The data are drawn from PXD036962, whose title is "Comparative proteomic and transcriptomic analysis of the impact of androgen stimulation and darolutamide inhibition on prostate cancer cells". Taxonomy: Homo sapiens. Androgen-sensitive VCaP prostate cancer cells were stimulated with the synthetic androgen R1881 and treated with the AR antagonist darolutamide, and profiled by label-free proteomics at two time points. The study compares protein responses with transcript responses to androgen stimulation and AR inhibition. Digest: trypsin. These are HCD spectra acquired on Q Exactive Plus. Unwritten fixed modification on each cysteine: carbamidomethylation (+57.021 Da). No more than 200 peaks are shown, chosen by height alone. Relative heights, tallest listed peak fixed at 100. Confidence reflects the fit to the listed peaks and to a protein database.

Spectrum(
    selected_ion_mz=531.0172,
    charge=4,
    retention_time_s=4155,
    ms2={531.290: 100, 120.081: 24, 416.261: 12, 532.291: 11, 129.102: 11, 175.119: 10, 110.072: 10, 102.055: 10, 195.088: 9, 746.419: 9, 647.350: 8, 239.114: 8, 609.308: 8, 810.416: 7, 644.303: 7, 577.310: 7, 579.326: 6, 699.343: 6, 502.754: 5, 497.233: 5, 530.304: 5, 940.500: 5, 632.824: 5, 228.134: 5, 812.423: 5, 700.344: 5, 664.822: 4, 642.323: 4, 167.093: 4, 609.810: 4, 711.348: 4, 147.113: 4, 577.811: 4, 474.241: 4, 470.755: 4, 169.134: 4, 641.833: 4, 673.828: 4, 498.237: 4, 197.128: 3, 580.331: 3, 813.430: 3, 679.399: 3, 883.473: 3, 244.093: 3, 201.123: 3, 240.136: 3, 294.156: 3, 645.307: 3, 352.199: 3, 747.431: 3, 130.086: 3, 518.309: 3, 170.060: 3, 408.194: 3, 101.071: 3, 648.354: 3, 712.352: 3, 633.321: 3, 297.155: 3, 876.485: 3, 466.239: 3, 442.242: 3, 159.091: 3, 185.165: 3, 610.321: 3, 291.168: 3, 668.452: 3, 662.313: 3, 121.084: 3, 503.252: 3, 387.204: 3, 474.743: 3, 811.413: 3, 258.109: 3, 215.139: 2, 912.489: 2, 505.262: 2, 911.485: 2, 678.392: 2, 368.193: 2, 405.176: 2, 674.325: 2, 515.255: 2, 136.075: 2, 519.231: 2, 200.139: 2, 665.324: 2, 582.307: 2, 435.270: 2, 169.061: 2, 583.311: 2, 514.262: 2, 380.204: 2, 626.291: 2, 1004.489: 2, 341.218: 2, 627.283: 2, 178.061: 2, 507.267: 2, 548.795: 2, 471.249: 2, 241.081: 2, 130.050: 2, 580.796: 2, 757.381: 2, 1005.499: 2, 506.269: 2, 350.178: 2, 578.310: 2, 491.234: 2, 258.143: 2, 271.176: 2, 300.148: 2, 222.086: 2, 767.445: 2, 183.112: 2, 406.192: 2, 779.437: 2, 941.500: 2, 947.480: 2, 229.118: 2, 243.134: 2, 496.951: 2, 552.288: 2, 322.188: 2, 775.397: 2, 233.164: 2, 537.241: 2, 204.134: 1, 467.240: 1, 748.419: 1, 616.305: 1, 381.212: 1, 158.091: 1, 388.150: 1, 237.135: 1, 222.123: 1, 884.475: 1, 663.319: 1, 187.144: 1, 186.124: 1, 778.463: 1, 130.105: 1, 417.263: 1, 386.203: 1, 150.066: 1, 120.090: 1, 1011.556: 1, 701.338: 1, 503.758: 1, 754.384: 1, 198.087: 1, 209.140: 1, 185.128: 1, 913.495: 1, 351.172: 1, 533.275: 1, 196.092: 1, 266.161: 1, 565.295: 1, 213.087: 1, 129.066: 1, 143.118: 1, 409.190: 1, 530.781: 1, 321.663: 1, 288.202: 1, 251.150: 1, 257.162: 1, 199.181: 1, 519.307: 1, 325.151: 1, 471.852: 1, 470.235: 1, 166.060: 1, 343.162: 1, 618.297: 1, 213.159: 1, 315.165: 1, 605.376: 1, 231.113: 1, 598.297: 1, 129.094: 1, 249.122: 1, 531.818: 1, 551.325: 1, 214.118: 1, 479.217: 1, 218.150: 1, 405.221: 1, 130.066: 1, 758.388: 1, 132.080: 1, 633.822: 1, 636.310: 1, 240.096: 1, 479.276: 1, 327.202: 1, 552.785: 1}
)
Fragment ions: 120.08 imm(F), 175.12 y1, 110.07 imm(H), 102.06 a1, 746.42 y6-CH4SO, 647.35 y5-CH4SO, 609.31 y11²⁺, 810.42 y6, 644.30 b5-H2O, 577.31 y11-CH4SO²⁺, 502.75 y8²⁺, 497.23 b4-H2O, 940.50 y8-CH4SO, 664.82 y12-H2O²⁺, 609.81 y11²⁺ 13C, 711.35 y5, 577.81 y11-CH4SO²⁺ 13C, 474.24 y7²⁺, 470.76 y8-CH4SO²⁺, 641.83 y12-CH4SO²⁺, 673.83 y12²⁺, 498.24 b4-H2O 13C, 883.47 y7-CH4SO, 244.09 int(EGG), 240.14 b2-H2O, 294.16 int(VGH), 645.31 b5-H2O 13C, 518.31 y4-CH4SO, 408.19 int(M(ox)LF), 101.07 imm(Q), 648.35 y5-CH4SO 13C, 712.35 y5 13C, 442.24 y7-CH4SO²⁺, 662.31 b5, 121.08 imm(F) 13C, 503.25 y8²⁺ 13C, 474.74 y7²⁺ 13C, 811.41 y6 13C, 368.19 b3-H2O, 405.18 int(QEF), 674.33 y12²⁺ 13C, 665.32 y12-H2O²⁺ 13C, 582.31 y4, 435.27 y3, 1004.49 y8, 548.80 y10-CH4SO²⁺, 580.80 y10²⁺, 757.38 b6-H2O, 1005.50 y8 13C, 578.31 y11-CH4SO²⁺ 13C2, 258.14 b2, 941.50 y8-CH4SO 13C, 947.48 y7, 552.29 y9²⁺, 322.19 y2, 775.40 b6, 537.24 int(EM(ox)LF), 158.09 y1-NH3, 884.48 y7-CH4SO 13C, 663.32 b5 13C, 417.26 y3-H2O, 386.20 b3, 503.76 y8²⁺ 13C2, 533.28 int(KQEF), 519.31 y4-CH4SO 13C, 343.16 int(EGGV), 249.12 b4-H2O²⁺, 214.12 int(GGV), 758.39 b6-H2O 13C, 552.79 y9²⁺ 13C
Call: EKQEFLEGGVGHVEM(ox)LFR (99%)
Molecular formula: C94H145N25O29S
Calculated mass: 2120.0361 Da
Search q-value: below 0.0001
Source protein: WD repeat domain phosphoinositide-interacting protein 3 (WDR45B, Q5MNZ6)
Location: 45-62
Measured neutral mass: 2120.040 Da